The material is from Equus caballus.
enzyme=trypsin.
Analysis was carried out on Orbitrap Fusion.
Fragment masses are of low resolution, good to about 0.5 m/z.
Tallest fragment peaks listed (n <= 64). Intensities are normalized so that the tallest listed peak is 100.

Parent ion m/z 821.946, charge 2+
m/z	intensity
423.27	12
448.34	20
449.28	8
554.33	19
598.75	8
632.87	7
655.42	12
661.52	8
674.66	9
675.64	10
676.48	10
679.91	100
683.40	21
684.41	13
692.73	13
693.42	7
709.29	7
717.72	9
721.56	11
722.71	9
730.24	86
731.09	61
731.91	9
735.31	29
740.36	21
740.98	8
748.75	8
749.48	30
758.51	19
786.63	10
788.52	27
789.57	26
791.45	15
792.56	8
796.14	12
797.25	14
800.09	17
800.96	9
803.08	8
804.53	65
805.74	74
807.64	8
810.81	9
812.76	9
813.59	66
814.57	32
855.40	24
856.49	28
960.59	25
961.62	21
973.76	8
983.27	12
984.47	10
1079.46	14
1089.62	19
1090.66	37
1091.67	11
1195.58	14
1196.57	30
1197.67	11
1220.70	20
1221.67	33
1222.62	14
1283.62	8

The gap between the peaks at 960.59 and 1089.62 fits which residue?
The spacing comes out at 129.03. That corresponds to glutamate (E), residue mass 129.04.

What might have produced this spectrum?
{"AITHMEGDKLVSTIK": "99%"}

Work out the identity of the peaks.
y13++: 730.24
y7: 788.52
y9: 960.59
b8: 855.40
b6: 683.40
b7: 740.36
y11: 1220.70
y4: 448.34
y10: 1089.62
b5: 554.33
b10-NH3: 1079.46
b11: 1195.58
b4: 423.27
a6: 655.42
y14++: 786.63
y4 isotope: 449.28
b12-H2O++: 632.87

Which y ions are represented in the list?
y4, y7, y9, y10, y11, y13 and y14.

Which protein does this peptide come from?
Fatty acid-binding protein, liver (FABP1, F6UL59), residues 81 to 95.